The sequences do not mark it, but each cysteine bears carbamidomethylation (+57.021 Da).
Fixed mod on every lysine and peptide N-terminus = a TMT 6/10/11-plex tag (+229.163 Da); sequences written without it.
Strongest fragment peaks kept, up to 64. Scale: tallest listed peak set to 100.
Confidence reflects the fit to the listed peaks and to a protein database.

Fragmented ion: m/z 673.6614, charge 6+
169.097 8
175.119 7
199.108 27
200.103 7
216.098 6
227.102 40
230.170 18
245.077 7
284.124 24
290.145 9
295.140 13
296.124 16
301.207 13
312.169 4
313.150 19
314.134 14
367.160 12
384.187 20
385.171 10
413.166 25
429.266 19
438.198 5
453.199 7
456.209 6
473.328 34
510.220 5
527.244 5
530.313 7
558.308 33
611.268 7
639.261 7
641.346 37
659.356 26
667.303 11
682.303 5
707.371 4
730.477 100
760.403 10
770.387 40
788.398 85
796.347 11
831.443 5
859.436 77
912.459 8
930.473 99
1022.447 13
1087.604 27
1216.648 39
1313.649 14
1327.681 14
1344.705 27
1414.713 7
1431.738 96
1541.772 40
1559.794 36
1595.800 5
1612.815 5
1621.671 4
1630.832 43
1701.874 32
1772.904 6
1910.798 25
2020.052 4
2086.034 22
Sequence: AQETEAAPSQAPADEPEPESAAAQSQENQDTRPK (high, 99%)
Mods: only the fixed ones
Formula: C161[13C]8H268N46[15N]2O66
Theoretical neutral mass: 4035.9299 Da
Precursor error: -1.3 ppm
Share of listed intensity explained: 89%
Bond coverage: 19 of 33
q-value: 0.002
From protein: Melanoma-associated antigen D2 (MAGED2, Q9UNF1)
Location: 138-171
Taxon: Homo sapiens
Identified fragments:
169.097 8 int AP
175.119 7 unknown
199.108 27 int EP-28
200.103 7 int QA
216.098 6 int SQ
227.102 40 int EP
230.170 18 cleaved tag
245.077 7 int DE
284.124 24 int PAD
290.145 9 unknown
295.140 13 int PSQ-18
296.124 16 int PES-18
301.207 13 b1
312.169 4 unknown
313.150 19 int PSQ
314.134 14 int PES
367.160 12 unknown
384.187 20 int APSQ
385.171 10 int PESA
413.166 25 int PADE
429.266 19 b2
438.198 5 unknown
453.199 7 int EPEP
456.209 6 int PESAA
473.328 34 y2
510.220 5 int PADEP
527.244 5 int PESAAA
530.313 7 a3
558.308 33 b3
611.268 7 int PEPESA
639.261 7 int PADEPE
641.346 37 b4-18
659.356 26 b4
667.303 11 unknown
682.303 5 unknown
707.371 4 y10-18^2
730.477 100 y4
760.403 10 a5
770.387 40 b5-18
788.398 85 b5
796.347 11 unknown
831.443 5 a6
859.436 77 b6
912.459 8 b7-18
930.473 99 b7
1022.447 13 unknown
1087.604 27 y7
1216.648 39 y8
1313.649 14 b11
1327.681 14 y9-17
1344.705 27 y9
1414.713 7 y10-17
1431.738 96 y10
1541.772 40 unknown
1559.794 36 y11
1595.800 5 unknown
1612.815 5 y12-18
1621.671 4 unknown
1630.832 43 y12
1701.874 32 y13
1772.904 6 y14
1910.798 25 unknown
2020.052 4 unknown
2086.034 22 y17

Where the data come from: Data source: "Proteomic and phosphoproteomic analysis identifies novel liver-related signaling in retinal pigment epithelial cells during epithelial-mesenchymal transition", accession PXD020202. The analysed material came from Homo sapiens. The sample: strain: hiPSC-derived retinal pigment epithelium (from IMR-90 fibroblast iPSCs); material: cells. Protein cleavage by trypsin. Instrument for these spectra: Q Exactive. Multiply charged fragments may be listed at their singly charged m/z, since the data were charge-deconvoluted.